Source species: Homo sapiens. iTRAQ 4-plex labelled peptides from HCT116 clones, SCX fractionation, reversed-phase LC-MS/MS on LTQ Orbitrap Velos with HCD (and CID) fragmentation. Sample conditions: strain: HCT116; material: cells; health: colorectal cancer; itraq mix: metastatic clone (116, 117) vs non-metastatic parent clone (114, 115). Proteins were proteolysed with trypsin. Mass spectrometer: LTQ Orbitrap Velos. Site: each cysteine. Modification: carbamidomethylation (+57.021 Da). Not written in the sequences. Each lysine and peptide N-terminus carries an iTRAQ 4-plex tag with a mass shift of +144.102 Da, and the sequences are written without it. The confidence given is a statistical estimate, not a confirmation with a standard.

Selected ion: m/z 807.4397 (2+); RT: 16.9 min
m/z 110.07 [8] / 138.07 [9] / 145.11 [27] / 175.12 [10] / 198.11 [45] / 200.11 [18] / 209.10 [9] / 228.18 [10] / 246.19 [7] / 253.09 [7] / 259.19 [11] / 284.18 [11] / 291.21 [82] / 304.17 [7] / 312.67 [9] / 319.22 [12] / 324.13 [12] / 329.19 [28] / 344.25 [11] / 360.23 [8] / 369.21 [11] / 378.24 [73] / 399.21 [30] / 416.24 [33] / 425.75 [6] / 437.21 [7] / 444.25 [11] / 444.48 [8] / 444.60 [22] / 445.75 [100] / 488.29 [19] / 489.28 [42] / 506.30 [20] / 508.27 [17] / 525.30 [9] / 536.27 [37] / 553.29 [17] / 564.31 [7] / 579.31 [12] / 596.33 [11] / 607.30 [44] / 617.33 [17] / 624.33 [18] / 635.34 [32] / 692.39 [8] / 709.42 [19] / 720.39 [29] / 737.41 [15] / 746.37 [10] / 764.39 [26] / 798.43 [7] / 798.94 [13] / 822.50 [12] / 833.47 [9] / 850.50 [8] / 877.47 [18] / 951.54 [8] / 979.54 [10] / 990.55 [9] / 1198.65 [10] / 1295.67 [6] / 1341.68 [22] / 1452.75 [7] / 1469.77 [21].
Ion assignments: {"y1": 291.21, "y2": 378.24, "y3": 506.30, "y4": 635.34, "y5": 764.39, "y6": 877.47, "y7": 990.55, "y9": 1198.65, "b2": 416.24, "b3": 553.29, "b4": 624.33, "b5": 737.41, "b5^2": 369.21, "b6": 850.50, "b6^2": 425.75, "b7": 979.54, "y2-18": 360.23, "y3-18": 488.29, "y3-17": 489.28, "y4-18": 617.33, "y5-18": 746.37, "y10-18": 1295.67, "b2-17": 399.21, "b3-17": 536.27, "b4-17": 607.30, "b5-17": 720.39, "b6-17": 833.47, "a3": 525.30, "a4": 596.33, "a5": 709.42, "a6": 822.50, "a7": 951.54, "precursor-18^2": 798.43, "precursor-17^2": 798.94, "int(HA)": 209.10, "int(DH)": 253.09, "int(DHA)": 324.13, "int(DHAL)": 437.21, "imm H": 110.07, "tag ion": 145.11}
Putative peptide: RDHALLEEQSK (confidence 0.99)
Chemical formula: C63[13C]6H116N20[15N]2O22
Intensity explained: 65%
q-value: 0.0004
Residues whose order the peaks leave open: R1-D2